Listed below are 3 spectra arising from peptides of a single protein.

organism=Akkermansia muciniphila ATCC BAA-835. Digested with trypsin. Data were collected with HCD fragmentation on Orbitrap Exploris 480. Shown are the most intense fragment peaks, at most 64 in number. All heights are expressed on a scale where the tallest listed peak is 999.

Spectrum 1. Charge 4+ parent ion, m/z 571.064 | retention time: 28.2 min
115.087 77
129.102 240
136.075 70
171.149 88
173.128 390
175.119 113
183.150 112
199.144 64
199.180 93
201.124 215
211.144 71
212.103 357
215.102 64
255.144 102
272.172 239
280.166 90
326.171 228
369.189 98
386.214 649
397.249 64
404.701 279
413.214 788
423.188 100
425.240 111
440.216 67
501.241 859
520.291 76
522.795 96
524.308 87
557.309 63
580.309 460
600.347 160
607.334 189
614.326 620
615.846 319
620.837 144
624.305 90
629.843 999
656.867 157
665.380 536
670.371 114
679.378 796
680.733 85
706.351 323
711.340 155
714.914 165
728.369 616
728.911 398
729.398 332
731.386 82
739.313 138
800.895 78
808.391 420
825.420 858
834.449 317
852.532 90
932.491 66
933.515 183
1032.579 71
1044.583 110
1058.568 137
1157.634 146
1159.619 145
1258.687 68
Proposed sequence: TVYRADKPLDVVVPNLDNPR
ID confidence: high
Fragment matches: 136.08 is imm(Y) | 171.15 is int(VV-28) | 173.13 is a2 | 175.12 is y1 | 183.15 is int(PL-28) | 199.14 is int(VV) | 201.12 is b2 | 211.14 is int(PL) | 212.10 is int(PN) | 215.10 is int(DV) | 255.14 is y2-17 | 272.17 is y2 | 326.17 is int(PLD) | 369.19 is y3-17 | 386.21 is y3 | 404.70 is y7-17^2 | 413.21 is y7^2 | 425.24 is int(PLDV) | 440.22 is int(PNLD) | 501.24 is y4 | 520.29 is b4 | 522.80 is b9^2 | 524.31 is int(PLDVV) | 580.31 is b10^2 | 614.33 is y5 | 620.84 is b11-18^2 | 629.84 is b11^2 | 670.37 is b12-18^2 | 679.38 is b12^2 | 706.35 is b6 | 711.34 is y6-17 | 728.37 is y6 | 728.91 is b13^2 | 808.39 is y7-17 | 825.42 is y7 | 834.45 is b7 | 1044.58 is b9 | 1159.62 is b10 | 1258.69 is b11

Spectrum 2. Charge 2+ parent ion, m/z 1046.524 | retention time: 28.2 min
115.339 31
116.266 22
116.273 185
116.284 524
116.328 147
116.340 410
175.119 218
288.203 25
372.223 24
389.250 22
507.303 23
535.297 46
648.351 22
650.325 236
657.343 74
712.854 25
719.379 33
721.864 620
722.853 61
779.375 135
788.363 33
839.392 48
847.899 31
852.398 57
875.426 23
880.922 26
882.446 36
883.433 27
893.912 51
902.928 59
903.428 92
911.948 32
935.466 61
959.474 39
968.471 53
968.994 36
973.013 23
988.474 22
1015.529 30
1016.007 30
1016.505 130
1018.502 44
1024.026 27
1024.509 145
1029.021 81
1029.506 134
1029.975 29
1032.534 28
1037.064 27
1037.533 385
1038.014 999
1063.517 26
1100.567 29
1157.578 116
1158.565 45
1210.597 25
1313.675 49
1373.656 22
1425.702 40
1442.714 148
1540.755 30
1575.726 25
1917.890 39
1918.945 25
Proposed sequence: VGIGAHDERGAFYAMQTLR
ID confidence: high
Fragment matches: 175.12 is y1 | 288.20 is y2 | 372.22 is y3-17 | 389.25 is y3 | 507.30 is a6 | 535.30 is b6 | 648.35 is y5 | 650.33 is b7 | 657.34 is y11^2 | 712.85 is y12-18^2 | 719.38 is y6 | 721.86 is y12^2 | 722.85 is b14^2 | 779.38 is b8 | 788.36 is b15^2 | 839.39 is y14-17^2 | 847.90 is y14^2 | 852.40 is b16^2 | 882.45 is y7 | 883.43 is y15^2 | 893.91 is b17-18^2 | 902.93 is b17^2 | 903.43 is y16-17^2 | 911.95 is y16^2 | 935.47 is b9 | 959.47 is b18^2 | 968.47 is y17^2 | 988.47 is y18-17^2 | 1029.51 is y8 | 1037.53 is p-18^2 | 1038.01 is p-17^2 | 1063.52 is b11 | 1100.57 is y9 | 1157.58 is y10 | 1210.60 is b12 | 1313.68 is y11 | 1373.66 is b13 | 1425.70 is y12-17 | 1442.71 is y12 | 1575.73 is b15 | 1917.89 is b18 | 1918.95 is y17-17

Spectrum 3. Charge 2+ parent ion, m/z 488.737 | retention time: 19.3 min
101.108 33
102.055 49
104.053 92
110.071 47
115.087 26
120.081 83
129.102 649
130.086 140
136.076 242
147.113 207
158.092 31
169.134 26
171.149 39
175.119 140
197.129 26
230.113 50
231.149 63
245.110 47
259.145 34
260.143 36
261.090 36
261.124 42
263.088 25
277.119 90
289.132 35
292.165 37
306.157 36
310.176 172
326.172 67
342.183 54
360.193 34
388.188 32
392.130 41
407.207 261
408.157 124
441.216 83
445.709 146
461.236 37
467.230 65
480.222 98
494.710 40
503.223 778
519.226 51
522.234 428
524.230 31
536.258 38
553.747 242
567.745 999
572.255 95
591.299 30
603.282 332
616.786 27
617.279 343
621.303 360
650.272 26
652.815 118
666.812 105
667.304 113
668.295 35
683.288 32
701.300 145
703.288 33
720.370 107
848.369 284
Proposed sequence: KFEMMYK
ID confidence: high
Fragment matches: 101.11 is a1 | 102.06 is imm(E) | 104.05 is imm(M) | 120.08 is imm(F) | 129.10 is y1-18 | 130.09 is y1-17 | 136.08 is imm(Y) | 147.11 is y1 | 259.15 is b2-17 | 292.17 is y2-18 | 310.18 is y2 | 388.19 is b3-17 | 392.13 is int(EMM) | 408.16 is int(FEM) | 441.22 is y3 | 480.22 is p-17^2 | 519.23 is b4-17 | 536.26 is b4 | 572.26 is y4 | 650.27 is b5-17 | 683.29 is y5-18 | 701.30 is y5 | 848.37 is y6

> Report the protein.
Hyalurononglucosaminidase (Amuc_0052, B2ULA9).

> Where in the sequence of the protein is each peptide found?
VGIGAHDERGAFYAMQTLR (83-101), KFEMMYK (223-229), TVYRADKPLDVVVPNLDNPR (865-884).

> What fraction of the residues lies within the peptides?
46 of 953 residues (5%).